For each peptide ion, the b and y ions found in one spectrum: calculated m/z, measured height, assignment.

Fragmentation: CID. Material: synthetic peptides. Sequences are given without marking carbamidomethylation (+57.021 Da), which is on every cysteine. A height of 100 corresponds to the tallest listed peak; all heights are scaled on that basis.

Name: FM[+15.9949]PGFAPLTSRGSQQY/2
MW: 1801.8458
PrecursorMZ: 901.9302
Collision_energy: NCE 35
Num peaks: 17
295.111 3 b2
596.254 5 b5
604.307 7 y11++
667.291 12 b6
738.353 3 y6
747.364 5 b14++
754.878 100 y14++
811.393 14 b15++
825.385 4 y7
828.396 1 y15++
926.433 5 y8
978.475 1 b9
1136.569 47 y10
1207.607 19 y11
1354.675 3 y12
1493.721 3 b14
1508.749 22 y14

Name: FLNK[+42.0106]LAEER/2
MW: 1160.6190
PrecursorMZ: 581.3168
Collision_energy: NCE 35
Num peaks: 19
175.119 5 y1
261.160 25 b2
304.162 31 y2
375.203 10 b3
394.219 1 y6++
433.204 76 y3
451.241 56 y7++
494.261 1 b8++
504.241 100 y4
507.783 15 y8++
545.308 46 b4
617.325 76 y5
658.392 39 b5
729.429 23 b6
787.431 34 y6
858.472 18 b7
901.474 100 y7
987.515 10 b8
1014.558 33 y8

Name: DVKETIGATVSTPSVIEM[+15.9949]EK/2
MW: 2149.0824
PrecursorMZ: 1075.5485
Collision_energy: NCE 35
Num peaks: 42
343.198 1 b3
423.191 5 y3
472.240 11 b4
552.233 10 y4
568.779 2 y10++
573.288 8 b5
601.817 10 b12++
618.313 2 y11++
650.343 4 b13++
665.317 14 y5
668.837 14 y12++
686.372 20 b6
743.393 5 b7
764.386 2 y6
789.408 2 y15++
814.430 18 b8
839.932 2 y16++
851.418 3 y7
904.453 2 y17++
915.478 12 b9
948.471 82 y8
968.501 26 y18++
1002.496 5 b19++
1014.547 35 b10
1018.035 53 y19++
1049.518 37 y9
1101.579 13 b11
1136.550 100 y10
1202.626 26 b12
1235.619 37 y11
1299.679 1 b13
1336.667 62 y12
1386.711 2 b14
1407.704 24 y13
1464.725 84 y14
1485.780 7 b15
1577.809 14 y15
1598.864 11 b16
1678.857 9 y16
1727.906 5 b17
1807.899 6 y17
1874.942 1 b18

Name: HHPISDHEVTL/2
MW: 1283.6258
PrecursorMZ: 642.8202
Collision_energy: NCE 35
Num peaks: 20
275.125 34 b2
299.663 1 y5++
344.164 1 b6++
357.177 4 y6++
412.694 2 b7++
461.261 2 y4
477.215 32 b8++
485.262 3 b4
526.749 100 b9++
572.294 5 b5
574.291 17 y10++
577.273 42 b10++
598.320 14 y5
687.321 10 b6
800.378 5 y7
824.380 3 b7
953.422 7 b8
1010.515 78 y9
1052.491 8 b9
1147.574 2 y10

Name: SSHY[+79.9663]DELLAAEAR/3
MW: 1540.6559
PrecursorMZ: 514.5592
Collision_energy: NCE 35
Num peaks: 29
175.119 18 y1
188.103 1 y3++
223.622 3 y4++
246.156 27 y2
259.140 10 y5++
278.084 1 b4++
312.130 7 b3
315.682 28 y6++
335.597 2 b5++
372.224 13 y7++
375.199 36 y3
400.118 26 b6++
436.745 14 y8++
446.236 100 y4
456.660 31 b7++
494.259 54 y9++
548.721 91 b9++
555.160 6 b4
584.240 46 b10++
615.774 1 y10++
630.357 21 y6
648.761 18 b11++
670.187 17 b5
684.279 10 b12++
743.441 5 y7
799.229 16 b6
872.484 3 y8
912.313 40 b7
1025.398 7 b8

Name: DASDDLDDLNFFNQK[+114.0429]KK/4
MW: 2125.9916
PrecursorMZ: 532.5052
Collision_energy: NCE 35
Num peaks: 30
187.071 6 b2
274.103 3 b3
351.866 5 y7+++
380.227 6 y5++
389.130 2 b4
389.880 10 y8+++
427.575 14 y9+++
453.761 26 y6++
465.917 18 y10+++
504.157 61 b5
517.346 4 y3
527.296 2 y7++
541.954 4 y12+++
580.297 2 y13+++
584.317 98 y8++
617.241 17 b6
640.859 12 y9++
645.404 2 y4
647.650 100 y15+++
660.969 2 b16+++
671.329 3 y16+++
698.373 32 y10++
732.268 6 b7
755.886 33 y11++
759.447 4 y5
812.428 3 y12++
847.295 32 b8
869.942 5 y13++
960.379 2 b9
1074.422 2 b10

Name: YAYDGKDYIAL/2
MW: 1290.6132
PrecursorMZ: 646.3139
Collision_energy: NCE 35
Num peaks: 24
203.139 17 y2
235.108 16 b2
316.223 3 y3
349.661 1 b6++
398.171 9 b3
479.286 2 y4
488.706 3 b8++
513.198 18 b4
529.264 25 y9++
545.248 33 b9++
564.782 3 y10++
570.219 8 b5
580.767 95 b10++
594.313 4 y5
698.314 7 b6
722.408 3 y6
779.430 24 y7
813.341 6 b7
894.457 31 y8
976.405 17 b8
1057.520 52 y9
1089.489 100 b9
1128.557 3 y10
1160.526 25 b10

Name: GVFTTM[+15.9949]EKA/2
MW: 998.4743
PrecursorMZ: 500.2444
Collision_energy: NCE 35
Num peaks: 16
157.097 7 b2
218.150 2 y2
304.166 10 b3
347.193 3 y3
405.213 14 b4
422.199 100 y7++
455.721 45 b8++
471.734 2 y8++
494.228 6 y4
506.261 4 b5
595.276 15 y5
653.296 3 b6
696.323 28 y6
782.339 6 b7
843.392 36 y7
910.434 3 b8

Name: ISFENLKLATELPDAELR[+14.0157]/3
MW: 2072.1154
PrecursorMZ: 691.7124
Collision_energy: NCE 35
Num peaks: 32
302.219 2 y2
357.693 28 y6++
414.235 8 y7++
431.261 2 y3
477.234 1 b4
502.298 5 y4
508.792 1 b9++
529.280 3 y9++
559.316 1 b10++
591.277 3 b5
617.325 6 y5
623.838 29 b11++
680.380 28 b12++
685.388 1 y12++
704.361 5 b6
714.378 100 y6
786.419 1 b14++
798.951 3 y14++
821.938 1 b15++
827.462 11 y7
832.456 2 b7
863.473 2 y15++
937.007 9 y16++
943.001 3 b17++
945.540 2 b8
956.505 3 y8
980.523 4 y17++
1016.578 3 b9
1057.552 2 y9
1117.625 1 b10
1246.668 6 b11
1359.752 7 b12

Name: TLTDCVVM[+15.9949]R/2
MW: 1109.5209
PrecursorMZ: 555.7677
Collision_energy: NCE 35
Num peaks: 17
175.119 10 y1
215.139 30 b2
316.187 8 b3
322.154 17 y2
340.665 6 y5++
421.223 30 y3
431.214 10 b4
448.702 84 y7++
505.244 8 y8++
520.291 17 y4
591.244 5 b5
680.322 29 y5
690.313 8 b6
789.381 5 b7
795.349 30 y6
896.396 100 y7
936.417 6 b8

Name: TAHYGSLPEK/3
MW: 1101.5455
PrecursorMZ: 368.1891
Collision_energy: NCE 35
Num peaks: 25
147.113 21 y1
155.579 2 b3++
173.092 5 b2
187.108 68 y3++
237.111 1 b4++
243.650 7 y4++
265.622 7 b5++
276.155 13 y2
287.166 4 y5++
309.138 6 b6++
310.151 12 b3
315.676 3 y6++
373.208 100 y3
397.208 16 y7++
414.206 7 b8++
465.738 33 y8++
473.214 10 b4
478.727 7 b9++
486.292 15 y4
501.256 63 y9++
530.236 2 b5
573.324 8 y5
617.268 27 b6
630.346 5 y6
730.352 19 b7